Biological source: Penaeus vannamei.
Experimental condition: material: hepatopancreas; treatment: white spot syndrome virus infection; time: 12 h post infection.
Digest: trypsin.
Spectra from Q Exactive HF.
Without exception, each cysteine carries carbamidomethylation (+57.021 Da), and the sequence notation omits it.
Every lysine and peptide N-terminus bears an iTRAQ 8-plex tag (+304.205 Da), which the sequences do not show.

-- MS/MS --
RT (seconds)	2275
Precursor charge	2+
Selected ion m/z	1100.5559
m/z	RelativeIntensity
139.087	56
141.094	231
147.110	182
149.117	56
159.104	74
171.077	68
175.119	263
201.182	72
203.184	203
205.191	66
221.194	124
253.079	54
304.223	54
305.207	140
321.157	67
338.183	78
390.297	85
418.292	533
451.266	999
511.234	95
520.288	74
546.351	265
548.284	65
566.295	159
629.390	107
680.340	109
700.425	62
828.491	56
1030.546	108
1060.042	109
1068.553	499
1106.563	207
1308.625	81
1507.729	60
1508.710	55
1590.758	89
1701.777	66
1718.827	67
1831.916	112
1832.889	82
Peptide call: LQM(+15.99)AQSDANQINN(+0.98)LYR (98%)
Error: +3.4 ppm
Cleavages seen: 10 of 15
Observed mass: 2199.097 Da
Marked peaks: 175.12 is y_1, 321.16 is y_2-NH3, 338.18 is y_2, 390.30 is a_1, 418.29 is b_1, 451.27 is y_3, 546.35 is b_2, 548.28 is y_4-H2O, 566.30 is y_4, 629.39 is b_3-CH4SO, 680.34 is y_5, 828.49 is b_5-CH4SO, 1030.55 is b_7-CH4SO, 1068.55 is prec-CH4SO²⁺, 1106.56 is y_9, 1308.63 is y_11, 1507.73 is y_13, 1590.76 is y_14-CH4SO